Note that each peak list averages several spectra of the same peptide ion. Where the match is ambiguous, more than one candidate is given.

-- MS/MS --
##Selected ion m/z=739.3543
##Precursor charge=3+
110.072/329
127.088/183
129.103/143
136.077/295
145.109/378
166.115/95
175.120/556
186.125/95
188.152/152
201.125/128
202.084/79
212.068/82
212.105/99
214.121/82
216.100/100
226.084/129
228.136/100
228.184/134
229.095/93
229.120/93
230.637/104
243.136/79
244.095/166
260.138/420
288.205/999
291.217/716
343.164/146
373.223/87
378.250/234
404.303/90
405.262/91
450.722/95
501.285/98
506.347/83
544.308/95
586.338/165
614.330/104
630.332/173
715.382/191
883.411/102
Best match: (itraq4)-DINVELENMNPNNDERR
Probability correct: 99%
Molecular formula: C86[13C]3H146N29[15N]O34S
Calculated monoisotopic mass: 2215.0409 Da
Share of listed intensity explained: 31%
Order taken from the database: N3-V4, L6-N10, P11-D14
What each peak is:
- 175.12: y1
- 260.14: b1
- 145.11: cleaved tag
- 715.38: b5
- 586.34: b4
- 343.16: NVE internal
- 230.64: y3(2+)
- 883.41: y7-NH3
- 450.72: y7(2+)
- 166.12: y2(2+)
- 373.22: b2

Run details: The sample comes from Plasmodium falciparum. Precursors were fragmented using HCD.